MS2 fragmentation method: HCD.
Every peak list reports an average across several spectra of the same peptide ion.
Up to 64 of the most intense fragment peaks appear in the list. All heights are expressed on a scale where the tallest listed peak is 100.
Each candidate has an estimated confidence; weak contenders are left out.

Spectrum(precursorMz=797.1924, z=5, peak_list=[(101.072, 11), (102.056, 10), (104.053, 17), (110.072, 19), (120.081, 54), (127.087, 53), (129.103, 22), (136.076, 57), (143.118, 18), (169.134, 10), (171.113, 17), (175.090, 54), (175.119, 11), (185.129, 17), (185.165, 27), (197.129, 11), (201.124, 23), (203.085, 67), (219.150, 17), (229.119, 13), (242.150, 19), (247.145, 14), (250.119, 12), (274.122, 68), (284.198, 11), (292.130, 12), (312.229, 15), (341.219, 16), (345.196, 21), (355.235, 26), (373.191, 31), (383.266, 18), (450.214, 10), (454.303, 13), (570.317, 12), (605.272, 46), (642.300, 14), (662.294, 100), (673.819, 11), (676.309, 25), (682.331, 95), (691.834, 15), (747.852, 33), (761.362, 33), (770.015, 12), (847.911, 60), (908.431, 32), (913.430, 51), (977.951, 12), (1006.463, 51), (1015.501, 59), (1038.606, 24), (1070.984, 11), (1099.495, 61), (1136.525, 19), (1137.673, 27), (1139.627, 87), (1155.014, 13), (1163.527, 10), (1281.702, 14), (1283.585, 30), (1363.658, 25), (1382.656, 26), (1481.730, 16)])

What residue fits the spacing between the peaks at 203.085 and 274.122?
It works out to 71.037, which fits alanine (A) (residue mass 71.037).

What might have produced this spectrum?
AMAVIDPVKLVIENYQGEGEMVTMPNHPNKPEMGSR [high, 99%]

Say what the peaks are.
175.119 [y1], 450.214 [y4], 676.309 [y6], 1015.501 [y9], 1363.658 [y12], 682.331 [y12^2+], 747.852 [y13^2+], 847.911 [y15^2+], 913.430 [y16^2+], 977.951 [y17^2+], 1006.463 [y18^2+], 1070.984 [y19^2+], 1099.495 [y20^2+], 1163.527 [y21^2+], 203.085 [b2], 274.122 [b3], 373.191 [b4], 1038.606 [b10], 1137.673 [b11], 673.819 [y12-NH3^2+], 1155.014 [y21-NH3^2+], 175.090 [a2], 345.196 [a4], 143.118 [int AV-CO], 169.134 [int PV-CO], 171.113 [int AV], 197.129 [int PV], 201.124 [int VT], 229.119 [int ID], 284.198 [int AVI], 292.130 [int YQ], 101.072 [imm(Q)], 102.056 [imm(E)], 104.053 [imm(M)], 110.072 [imm(H)], 136.076 [imm(Y)]

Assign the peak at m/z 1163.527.
m/z 1163.527 is identified as y21^2+, representing the last 21 residues (QGEGEMVTMPNHPNKPEMGSR), charge 2+.

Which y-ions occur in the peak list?
y1, y4, y6, y9, y12, y13, y15, y16, y17, y18, y19, y20 and y21.

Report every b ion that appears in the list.
b2, b3, b4, b10 and b11.

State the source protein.
Glutamine--tRNA ligase (glnS, P00962), residues 343 to 378.